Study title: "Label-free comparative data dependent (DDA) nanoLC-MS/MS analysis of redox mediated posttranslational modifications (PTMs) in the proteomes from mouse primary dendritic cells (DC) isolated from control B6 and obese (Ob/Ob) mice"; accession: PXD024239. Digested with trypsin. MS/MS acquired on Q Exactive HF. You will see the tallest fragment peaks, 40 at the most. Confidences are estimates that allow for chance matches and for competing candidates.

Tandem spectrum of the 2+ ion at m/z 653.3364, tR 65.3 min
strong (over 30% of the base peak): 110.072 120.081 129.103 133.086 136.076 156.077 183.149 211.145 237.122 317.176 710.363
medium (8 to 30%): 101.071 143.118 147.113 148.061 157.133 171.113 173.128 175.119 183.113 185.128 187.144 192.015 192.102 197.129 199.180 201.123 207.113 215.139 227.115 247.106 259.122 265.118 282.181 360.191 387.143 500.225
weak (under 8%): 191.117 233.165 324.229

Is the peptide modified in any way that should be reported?
Yes (carbamidomethylation on C9).

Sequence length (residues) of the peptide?
Number of residues: 11.

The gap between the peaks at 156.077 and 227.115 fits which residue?
Difference 71.038, in line with alanine (A) (residue mass 71.037).

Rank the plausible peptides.
YTIAFPLIC[+57.0215]AH
Probability: 99%

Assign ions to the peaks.
156.08	y1
227.12	y2
387.14	y3
500.23	y4
710.36	y6
265.12	b2
247.11	b2-18
360.19	b3-18
237.12	a2
157.13	int(IA-28)
183.15	int(PL-28)
185.13	int(IA)
187.14	int(TI-28)
197.13	int(TI-18)
211.15	int(PL)
215.14	int(TI)
324.23	int(PLI)
110.07	immonium H
120.08	immonium F
136.08	immonium Y

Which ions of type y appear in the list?
y1, y2, y3, y4 and y6.

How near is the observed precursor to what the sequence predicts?
Calc. m/z 653.3366, error -0.4 ppm.

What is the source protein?
Nck-associated protein 1-like (Nckap1l, Q8K1X4), residues 564 to 574.

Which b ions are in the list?
b2.